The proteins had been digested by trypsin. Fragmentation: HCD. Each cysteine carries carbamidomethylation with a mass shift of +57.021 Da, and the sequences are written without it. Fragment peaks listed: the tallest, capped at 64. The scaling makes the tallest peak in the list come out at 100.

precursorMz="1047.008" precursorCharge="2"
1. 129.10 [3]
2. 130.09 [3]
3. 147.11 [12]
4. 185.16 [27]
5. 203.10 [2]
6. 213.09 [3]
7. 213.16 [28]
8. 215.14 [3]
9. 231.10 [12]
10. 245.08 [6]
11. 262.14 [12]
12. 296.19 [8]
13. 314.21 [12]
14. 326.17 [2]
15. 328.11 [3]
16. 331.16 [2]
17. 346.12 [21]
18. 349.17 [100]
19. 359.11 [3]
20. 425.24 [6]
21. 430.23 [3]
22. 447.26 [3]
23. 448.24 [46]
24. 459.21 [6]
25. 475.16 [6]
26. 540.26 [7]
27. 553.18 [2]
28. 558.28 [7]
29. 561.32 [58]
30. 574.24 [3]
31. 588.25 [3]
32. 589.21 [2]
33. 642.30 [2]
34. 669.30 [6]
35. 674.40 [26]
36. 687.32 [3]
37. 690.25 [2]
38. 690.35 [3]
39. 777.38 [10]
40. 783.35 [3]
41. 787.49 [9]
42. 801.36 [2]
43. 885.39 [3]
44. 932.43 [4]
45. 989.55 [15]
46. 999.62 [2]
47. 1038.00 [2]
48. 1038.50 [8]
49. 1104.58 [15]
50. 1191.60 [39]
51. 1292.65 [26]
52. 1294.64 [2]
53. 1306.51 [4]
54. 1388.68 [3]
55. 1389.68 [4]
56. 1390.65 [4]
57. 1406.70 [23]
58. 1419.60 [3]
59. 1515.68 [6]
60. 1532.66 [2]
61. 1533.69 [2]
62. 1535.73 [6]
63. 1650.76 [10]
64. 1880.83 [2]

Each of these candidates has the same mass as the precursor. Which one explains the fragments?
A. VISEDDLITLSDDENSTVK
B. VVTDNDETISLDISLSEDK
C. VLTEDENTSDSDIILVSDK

Choose C, VLTEDENTSDSDIILVSDK. Matched ions (b and y): 3 for A, 2 for B and 22 for C.

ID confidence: almost certain
Matched peaks:
129.10 → y1-H2O
130.09 → y1-NH3
147.11 → y1
185.16 → a2
203.10 → internal TE-CO
213.09 → internal TE-H2O
213.16 → b2
215.14 → internal LT
231.10 → internal TE
245.08 → internal ED
262.14 → y2
296.19 → b3-H2O
314.21 → b3
328.11 → internal TED-H2O
331.16 → y3-H2O
346.12 → internal TED
349.17 → y3
425.24 → b4-H2O
430.23 → y4-H2O
448.24 → y4
459.21 → internal LTED
475.16 → internal TEDE
540.26 → b5-H2O
558.28 → b5
561.32 → y5
669.30 → b6-H2O
674.40 → y6
687.32 → b6
783.35 → b7-H2O
787.49 → y7
801.36 → b7
989.55 → y9
1038.00 → parent-H2O^2+
1038.50 → parent-NH3^2+
1104.58 → y10
1191.60 → y11
1292.65 → y12
1306.51 → b12
1388.68 → y13-H2O
1389.68 → y13-NH3
1406.70 → y13
1419.60 → b13
1535.73 → y14
1650.76 → y15
1880.83 → y17